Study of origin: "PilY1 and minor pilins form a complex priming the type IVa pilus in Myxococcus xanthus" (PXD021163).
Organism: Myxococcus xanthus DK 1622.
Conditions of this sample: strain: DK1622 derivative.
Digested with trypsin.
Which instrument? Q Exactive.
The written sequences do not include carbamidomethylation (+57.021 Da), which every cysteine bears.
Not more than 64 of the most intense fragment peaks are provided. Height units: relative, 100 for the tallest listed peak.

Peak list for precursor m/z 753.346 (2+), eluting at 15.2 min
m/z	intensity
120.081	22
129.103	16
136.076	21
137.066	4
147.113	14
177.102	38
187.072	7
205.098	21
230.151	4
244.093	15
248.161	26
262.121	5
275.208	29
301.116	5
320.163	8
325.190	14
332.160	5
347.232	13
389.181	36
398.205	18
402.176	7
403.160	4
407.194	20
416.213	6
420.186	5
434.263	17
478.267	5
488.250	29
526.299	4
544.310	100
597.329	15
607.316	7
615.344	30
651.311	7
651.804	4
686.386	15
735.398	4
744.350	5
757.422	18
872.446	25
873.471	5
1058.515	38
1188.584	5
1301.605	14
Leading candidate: GFGGEGEDAAAPGDKK (prob. 99%)
Elemental formula: C63H96N18O25
Bonds covered: 10 of 15
From protein: Sec-independent protein translocase protein TatA (tatA, Q1D854)
Residues: 52-67
Species: Myxococcus xanthus
Precursor neutral mass: 1504.677 Da
Matched peaks: {"imm F": 120.081, "y1-H2O": 129.103, "y1": 147.113, "a2": 177.102, "int GE": 187.072, "b2": 205.098, "int GGE": 244.093, "b3": 262.121, "y2": 275.208, "int GGEG": 301.116, "int PGDK": 398.205, "y5-H2O": 526.299, "y5": 544.310, "y6-H2O": 597.329, "y6": 615.344, "y14^2": 651.311, "y7": 686.386, "prec-H2O^2": 744.350, "y8": 757.422, "y9": 872.446, "y11": 1058.515, "y14": 1301.605}